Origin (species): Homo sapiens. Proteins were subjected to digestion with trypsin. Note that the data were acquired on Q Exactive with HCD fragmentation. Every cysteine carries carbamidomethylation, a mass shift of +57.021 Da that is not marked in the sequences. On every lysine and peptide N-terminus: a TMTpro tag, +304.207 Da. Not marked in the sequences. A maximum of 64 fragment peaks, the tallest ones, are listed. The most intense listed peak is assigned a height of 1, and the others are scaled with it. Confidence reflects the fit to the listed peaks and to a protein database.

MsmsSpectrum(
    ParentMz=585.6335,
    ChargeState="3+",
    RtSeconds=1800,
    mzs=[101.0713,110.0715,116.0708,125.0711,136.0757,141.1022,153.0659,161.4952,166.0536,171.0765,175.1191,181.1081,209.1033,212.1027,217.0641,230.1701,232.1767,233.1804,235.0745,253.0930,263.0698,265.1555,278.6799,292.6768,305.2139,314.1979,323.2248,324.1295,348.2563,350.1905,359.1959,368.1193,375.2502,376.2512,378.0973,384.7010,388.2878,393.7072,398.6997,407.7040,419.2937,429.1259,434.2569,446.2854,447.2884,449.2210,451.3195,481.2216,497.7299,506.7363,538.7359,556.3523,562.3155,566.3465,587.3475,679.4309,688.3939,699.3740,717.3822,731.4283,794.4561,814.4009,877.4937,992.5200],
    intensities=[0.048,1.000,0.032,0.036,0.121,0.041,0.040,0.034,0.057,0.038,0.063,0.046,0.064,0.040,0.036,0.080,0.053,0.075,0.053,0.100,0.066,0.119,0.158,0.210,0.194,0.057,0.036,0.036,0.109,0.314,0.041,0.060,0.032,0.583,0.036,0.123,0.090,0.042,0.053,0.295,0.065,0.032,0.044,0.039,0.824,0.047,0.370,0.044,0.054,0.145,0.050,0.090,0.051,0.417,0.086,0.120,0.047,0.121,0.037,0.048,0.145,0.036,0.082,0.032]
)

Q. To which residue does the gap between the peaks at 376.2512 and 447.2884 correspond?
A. The observed gap, 71.0372, agrees with the residue mass of alanine (A), 71.0371.

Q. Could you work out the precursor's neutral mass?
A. 1753.879 Da, obtained as 3 × (m/z − 1.00728).

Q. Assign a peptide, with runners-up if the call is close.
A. AAHDN[+0.9840]M[+15.9949]DIDK
Estimated confidence: 0.99

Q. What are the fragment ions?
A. 110.0715 = imm(H), 181.1081 = int. AH-CO, 209.1033 = int. AH, 235.0745 = int. N[+0.9840]M[+15.9949]-CO, 253.0930 = int. HD, 263.0698 = int. N[+0.9840]M[+15.9949], 292.6768 = b3^2, 305.2139 = whole tag, 324.1295 = int. AHD, 348.2563 = a1, 350.1905 = b4^2, 368.1193 = int. HDN[+0.9840], 376.2512 = b1, 378.0973 = int. DN[+0.9840]M[+15.9949], 398.6997 = b5-H2O^2, 407.7040 = b5^2, 419.2937 = a2, 447.2884 = b2, 451.3195 = y1, 481.2216 = b6^2, 538.7359 = b7^2, 556.3523 = a3, 566.3465 = y2, 679.4309 = y3, 699.3740 = b4, 794.4561 = y4, 814.4009 = b5, 877.4937 = y5-CH4SO, 992.5200 = y6-CH4SO

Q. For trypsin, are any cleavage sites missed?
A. There are none.